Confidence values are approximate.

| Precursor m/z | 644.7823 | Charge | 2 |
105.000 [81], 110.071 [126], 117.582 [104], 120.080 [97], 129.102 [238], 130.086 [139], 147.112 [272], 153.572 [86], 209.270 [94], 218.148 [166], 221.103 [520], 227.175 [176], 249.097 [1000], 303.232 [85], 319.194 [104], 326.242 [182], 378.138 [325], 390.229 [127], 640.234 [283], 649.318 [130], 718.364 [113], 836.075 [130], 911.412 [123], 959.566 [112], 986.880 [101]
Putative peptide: (-17.03)-QHEFDMQATAK
Match confidence: 99%
Alternative assignments: none close
Mods: cyclisation to pyroglutamate on the N-terminus; Molecular formula: C55H81N15O19S; Matched intensity: 74%; Cleavages seen: 7 of 10; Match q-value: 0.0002; Neutral mass: 1287.550 Da; Order not shown by the fragments: Q1-H2, F4-D5, M6-Q7
Peak labels: Imm-H 110.071, Imm-F 120.080, y1-H2O 129.102, y1-NH3 130.086, y1 147.112, y2 218.148, a2 221.103, b2 249.097, y3 319.194, b3 378.138, y4 390.229, b5 640.234, y6 649.318, y8 911.412

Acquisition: The sample under study is from Nitrospira moscoviensis. The sample: run type: fraction series; strain: M-1; genome: NZ_CP011801.1; material: cells; medium: NOB mineral salts medium with nitrite; setting: membrane bioreactor, steady state; extract: soluble protein fraction, high pH reversed-phase fractionated; fraction: high pH fraction 2. The digesting enzyme was trypsin. Recorded on Q Exactive.